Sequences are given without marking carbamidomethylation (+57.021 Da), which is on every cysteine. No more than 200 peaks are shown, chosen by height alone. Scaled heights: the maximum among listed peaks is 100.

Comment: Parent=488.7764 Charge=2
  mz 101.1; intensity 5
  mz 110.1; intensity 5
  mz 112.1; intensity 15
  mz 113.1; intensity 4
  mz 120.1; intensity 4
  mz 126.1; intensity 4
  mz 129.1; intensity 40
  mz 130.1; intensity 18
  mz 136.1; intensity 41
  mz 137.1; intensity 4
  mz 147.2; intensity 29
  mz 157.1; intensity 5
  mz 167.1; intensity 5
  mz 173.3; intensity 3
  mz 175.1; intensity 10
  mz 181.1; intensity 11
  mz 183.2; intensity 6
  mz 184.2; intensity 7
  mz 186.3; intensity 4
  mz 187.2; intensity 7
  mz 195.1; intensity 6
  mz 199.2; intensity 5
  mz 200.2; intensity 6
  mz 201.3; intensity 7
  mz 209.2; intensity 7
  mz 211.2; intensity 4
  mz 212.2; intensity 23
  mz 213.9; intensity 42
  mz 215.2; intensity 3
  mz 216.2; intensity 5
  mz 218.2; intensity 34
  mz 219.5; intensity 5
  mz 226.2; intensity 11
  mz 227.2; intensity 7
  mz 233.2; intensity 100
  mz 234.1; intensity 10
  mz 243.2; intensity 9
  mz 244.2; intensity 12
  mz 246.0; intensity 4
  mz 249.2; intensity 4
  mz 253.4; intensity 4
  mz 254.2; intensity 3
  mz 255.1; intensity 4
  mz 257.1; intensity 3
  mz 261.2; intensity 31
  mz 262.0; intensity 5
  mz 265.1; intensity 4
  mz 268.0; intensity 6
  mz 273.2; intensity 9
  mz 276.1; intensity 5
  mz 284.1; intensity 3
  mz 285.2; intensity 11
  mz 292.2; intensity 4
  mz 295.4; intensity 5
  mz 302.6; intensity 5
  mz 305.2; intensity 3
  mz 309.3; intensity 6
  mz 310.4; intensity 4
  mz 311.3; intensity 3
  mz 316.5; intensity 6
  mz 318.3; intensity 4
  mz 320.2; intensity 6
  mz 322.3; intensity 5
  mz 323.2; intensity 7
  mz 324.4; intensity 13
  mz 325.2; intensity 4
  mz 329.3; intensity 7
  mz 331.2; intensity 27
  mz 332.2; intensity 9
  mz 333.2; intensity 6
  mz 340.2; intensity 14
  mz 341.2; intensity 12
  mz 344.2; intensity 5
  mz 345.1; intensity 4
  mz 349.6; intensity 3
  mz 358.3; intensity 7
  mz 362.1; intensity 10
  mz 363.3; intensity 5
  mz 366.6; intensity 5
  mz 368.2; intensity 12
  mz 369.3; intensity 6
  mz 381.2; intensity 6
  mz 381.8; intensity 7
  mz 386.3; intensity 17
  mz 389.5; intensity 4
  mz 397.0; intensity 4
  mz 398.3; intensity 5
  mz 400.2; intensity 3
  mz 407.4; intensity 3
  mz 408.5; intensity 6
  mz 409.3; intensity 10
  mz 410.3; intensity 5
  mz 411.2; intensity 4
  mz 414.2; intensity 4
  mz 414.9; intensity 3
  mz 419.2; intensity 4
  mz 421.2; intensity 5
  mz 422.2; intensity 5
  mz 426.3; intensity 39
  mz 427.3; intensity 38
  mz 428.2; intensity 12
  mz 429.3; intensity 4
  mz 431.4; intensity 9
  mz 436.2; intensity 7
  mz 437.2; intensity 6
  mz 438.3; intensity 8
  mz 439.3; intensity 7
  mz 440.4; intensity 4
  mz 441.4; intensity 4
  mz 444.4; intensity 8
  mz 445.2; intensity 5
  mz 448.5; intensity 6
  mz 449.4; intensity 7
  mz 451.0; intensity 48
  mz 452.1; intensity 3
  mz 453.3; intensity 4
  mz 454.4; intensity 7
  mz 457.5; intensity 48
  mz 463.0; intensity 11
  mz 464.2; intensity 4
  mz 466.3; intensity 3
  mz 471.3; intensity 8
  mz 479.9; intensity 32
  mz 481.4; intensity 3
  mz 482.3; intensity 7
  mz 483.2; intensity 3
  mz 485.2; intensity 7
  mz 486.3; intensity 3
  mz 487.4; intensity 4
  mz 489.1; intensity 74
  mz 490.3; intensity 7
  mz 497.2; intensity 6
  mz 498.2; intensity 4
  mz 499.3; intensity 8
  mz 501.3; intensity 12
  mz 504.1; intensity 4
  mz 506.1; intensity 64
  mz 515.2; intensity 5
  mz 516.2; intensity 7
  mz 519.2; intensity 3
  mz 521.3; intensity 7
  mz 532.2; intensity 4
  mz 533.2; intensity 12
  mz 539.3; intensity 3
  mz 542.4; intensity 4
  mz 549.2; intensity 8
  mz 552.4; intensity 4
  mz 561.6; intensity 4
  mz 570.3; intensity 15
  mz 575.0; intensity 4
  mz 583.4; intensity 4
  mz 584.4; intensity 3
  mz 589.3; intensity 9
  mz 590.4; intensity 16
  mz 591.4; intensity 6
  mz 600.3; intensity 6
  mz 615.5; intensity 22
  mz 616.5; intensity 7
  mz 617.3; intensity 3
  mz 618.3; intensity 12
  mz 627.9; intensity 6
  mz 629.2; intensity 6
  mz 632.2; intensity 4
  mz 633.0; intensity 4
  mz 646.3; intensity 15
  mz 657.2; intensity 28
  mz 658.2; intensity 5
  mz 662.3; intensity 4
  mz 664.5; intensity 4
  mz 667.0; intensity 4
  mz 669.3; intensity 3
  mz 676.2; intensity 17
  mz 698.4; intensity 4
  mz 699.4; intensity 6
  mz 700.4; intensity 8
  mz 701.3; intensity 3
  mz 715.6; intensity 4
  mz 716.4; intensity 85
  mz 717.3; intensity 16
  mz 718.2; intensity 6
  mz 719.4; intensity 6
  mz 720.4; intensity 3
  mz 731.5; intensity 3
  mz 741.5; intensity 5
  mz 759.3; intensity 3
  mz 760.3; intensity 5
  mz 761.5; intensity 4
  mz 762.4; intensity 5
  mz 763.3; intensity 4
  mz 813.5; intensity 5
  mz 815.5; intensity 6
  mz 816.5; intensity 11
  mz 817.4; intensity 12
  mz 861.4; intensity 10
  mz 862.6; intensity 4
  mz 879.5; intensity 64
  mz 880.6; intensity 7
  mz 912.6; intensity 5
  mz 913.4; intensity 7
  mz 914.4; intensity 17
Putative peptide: PYTNGIIAK
Match probability: 99%
Competing matches: none
Modified residues: none | Molecular formula: C45H73N11O13 | Precursor error: -0.7 ppm | Protein's organism: Homo sapiens | Residues the ladder does not order: none
Fragment annotation: 129.1 is y1-18, 136.1 is Imm-Y, 147.2 is y1, 218.2 is y2, 233.2 is a2, 243.2 is b2-18, 261.2 is b2, 331.2 is y3, 344.2 is b3-18, 362.1 is b3, 444.4 is y4, 479.9 is parent-18^2+, 501.3 is y5, 515.2 is b5-18, 533.2 is b5, 615.5 is y6, 616.5 is y6 M+1, 646.3 is b6, 716.4 is y7, 717.3 is y7 M+1, 813.5 is b8-17, 879.5 is y8, 880.6 is y8 M+1

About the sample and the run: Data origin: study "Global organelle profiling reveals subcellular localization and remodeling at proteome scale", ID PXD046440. Species in the dataset: Homo sapiens and Human coronavirus OC43. The sample: strain: HEK293; material: cells. Proteolytic enzyme: trypsin. These are HCD spectra acquired on Orbitrap Fusion Lumos. Fragments were measured at unit resolution, so match them within 0.5 m/z.